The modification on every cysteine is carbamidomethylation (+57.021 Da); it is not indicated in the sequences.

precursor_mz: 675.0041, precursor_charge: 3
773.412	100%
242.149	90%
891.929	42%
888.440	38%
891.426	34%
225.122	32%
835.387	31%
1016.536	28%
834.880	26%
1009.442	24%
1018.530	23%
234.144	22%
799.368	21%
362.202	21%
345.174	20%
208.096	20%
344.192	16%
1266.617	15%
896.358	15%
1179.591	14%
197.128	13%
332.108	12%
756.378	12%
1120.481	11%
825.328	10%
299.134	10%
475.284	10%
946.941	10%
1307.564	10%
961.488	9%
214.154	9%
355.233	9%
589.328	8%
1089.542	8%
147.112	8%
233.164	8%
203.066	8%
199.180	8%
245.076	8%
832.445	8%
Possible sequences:
  LQIASDESYKDPSNIQSK (99%)
Mods: none | Elemental formula: C86H139N23O33 | Monoisotopic mass: 2021.9906 Da | Precursor mass error: -0.0 ppm | Matched intensity: 80% | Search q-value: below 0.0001 | Protein match: SPTA (MEDL_68691, A0A8S3VPY6) | Protein positions: 1480-1497
Peaks accounted for: 147.11: y(1), 203.07: internal SD, 214.15: a(2), 225.12: b(2)-NH3, 234.14: y(2), 242.15: b(2), 245.08: internal DE, 299.13: internal PSN, 332.11: internal SDE, 344.19: y(3)-H2O, 345.17: y(3)-NH3, 355.23: b(3), 362.20: y(3), 475.28: y(4), 589.33: y(5), 756.38: y(7)-NH3, 773.41: y(7), 799.37: y(14)²⁺, 834.88: y(15)²⁺, 835.39: y(15)²⁺+i, 888.44: y(8), 891.43: y(16)²⁺, 891.93: y(16)²⁺+i, 946.94: y(17)-NH3²⁺, 1016.54: y(9), 1179.59: y(10), 1266.62: y(11)

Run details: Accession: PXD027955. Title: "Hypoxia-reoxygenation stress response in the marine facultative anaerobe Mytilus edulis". This sample is of Mytilus edulis origin. Recorded for this sample: material: digestive gland mitochondria; extract: phosphoprotein enrichment; treatment: normoxic control. Proteins were subjected to digestion with trypsin. MS instrument: Q Exactive.